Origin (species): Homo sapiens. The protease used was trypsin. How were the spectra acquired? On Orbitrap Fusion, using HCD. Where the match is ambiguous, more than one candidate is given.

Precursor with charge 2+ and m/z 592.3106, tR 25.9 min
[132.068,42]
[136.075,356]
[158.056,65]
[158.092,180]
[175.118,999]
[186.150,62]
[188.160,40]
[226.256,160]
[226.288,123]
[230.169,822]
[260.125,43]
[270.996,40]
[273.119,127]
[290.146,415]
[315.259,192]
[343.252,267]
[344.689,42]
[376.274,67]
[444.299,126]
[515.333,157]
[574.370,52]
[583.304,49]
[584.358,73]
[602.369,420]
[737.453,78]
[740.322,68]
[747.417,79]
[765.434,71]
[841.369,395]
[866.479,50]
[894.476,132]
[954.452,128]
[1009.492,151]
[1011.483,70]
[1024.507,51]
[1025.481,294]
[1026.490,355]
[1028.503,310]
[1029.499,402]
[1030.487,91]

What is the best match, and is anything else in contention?
(tmt)-ITASYEDR [99%]

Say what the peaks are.
y1 175.118 | y2 290.146 | y6 740.322 | y7 841.369 | b1 343.252 | b2 444.299 | b3 515.333 | b4 602.369 | b5 765.434 | b6 894.476 | b7 1009.492 | y1-NH3 158.092 | y2-NH3 273.119 | b4-H2O 584.358 | b5-H2O 747.417 | a1 315.259 | a4 574.370 | a6 866.479 | p-H2O(2+) 583.304 | int(TAS) 260.125 | immonium Y 136.075 | cleaved tag 230.169

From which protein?
Junctional adhesion molecule A (F11R, Q9Y624), residues 79 to 86.

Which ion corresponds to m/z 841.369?
The signal at m/z 841.369 corresponds to y7, namely the last 7 residues (TASYEDR), charge 1+.